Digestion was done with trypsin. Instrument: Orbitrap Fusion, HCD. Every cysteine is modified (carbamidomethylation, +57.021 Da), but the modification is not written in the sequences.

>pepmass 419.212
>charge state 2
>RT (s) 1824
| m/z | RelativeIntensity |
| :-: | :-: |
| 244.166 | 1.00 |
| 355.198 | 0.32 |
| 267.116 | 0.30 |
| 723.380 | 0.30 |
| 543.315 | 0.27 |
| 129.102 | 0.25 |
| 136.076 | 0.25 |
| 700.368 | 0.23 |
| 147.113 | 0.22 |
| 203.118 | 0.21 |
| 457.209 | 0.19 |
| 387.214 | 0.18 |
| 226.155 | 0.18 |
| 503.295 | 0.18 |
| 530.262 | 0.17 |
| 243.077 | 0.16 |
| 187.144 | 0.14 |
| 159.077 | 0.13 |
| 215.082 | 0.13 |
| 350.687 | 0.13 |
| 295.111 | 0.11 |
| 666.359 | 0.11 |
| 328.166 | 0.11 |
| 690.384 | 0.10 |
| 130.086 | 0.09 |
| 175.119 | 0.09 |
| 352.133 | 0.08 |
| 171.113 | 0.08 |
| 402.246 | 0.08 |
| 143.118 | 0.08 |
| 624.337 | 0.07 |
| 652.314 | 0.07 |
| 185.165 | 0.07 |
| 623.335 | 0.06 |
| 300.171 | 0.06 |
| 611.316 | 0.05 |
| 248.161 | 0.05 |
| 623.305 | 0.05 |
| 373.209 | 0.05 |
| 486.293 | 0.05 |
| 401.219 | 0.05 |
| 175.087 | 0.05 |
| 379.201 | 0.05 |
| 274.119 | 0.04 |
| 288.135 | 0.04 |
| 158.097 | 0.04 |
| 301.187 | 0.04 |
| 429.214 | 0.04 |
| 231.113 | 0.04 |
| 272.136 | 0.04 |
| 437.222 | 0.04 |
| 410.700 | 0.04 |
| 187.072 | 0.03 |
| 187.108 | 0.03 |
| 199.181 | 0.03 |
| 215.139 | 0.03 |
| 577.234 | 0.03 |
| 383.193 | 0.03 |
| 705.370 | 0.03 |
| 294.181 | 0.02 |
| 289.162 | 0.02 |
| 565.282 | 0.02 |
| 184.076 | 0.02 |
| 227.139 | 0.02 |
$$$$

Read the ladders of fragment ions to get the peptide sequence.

Precursor neutral mass is 836.409 Da (m/z 419.212, charge state 2+).

y-ion series, C-terminus onward, starting at 19.018 (water plus a proton):
y1 147.113: +128.095 = K
y2 244.166: +97.053 = P
y3 373.209: +129.043 = E
y4 486.293: +113.084 = L/I
y5 543.315: +57.022 = G
y6 690.384: +147.069 = F
From the end of the y ladder to the whole peptide (MH+): 147.03 = M(+15.99)

From a start of one proton (1.007), the b ions read from the N-terminal end:
b2 295.111: +294.104 = perhaps F + M(+15.99), or M + Y (order unknown)
b3 352.133: +57.022 = G

The matched peptide is M(ox)FGIEPK, calculated mass 836.410 Da. The ladders do not distinguish L from I.

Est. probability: 0.99
Labelled peaks: [(147.113, "y1"), (244.166, "y2"), (373.209, "y3"), (486.293, "y4"), (543.315, "y5"), (690.384, "y6"), (295.111, "b2"), (352.133, "b3"), (129.102, "y1-H2O"), (130.086, "y1-NH3"), (226.155, "y2-H2O"), (227.139, "y2-NH3"), (355.198, "y3-H2O"), (231.113, "b2-CH4SO"), (288.135, "b3-CH4SO"), (401.219, "b4-CH4SO"), (530.262, "b5-CH4SO"), (267.116, "a2"), (387.214, "parent-CH4SO++"), (410.700, "parent-NH3++")]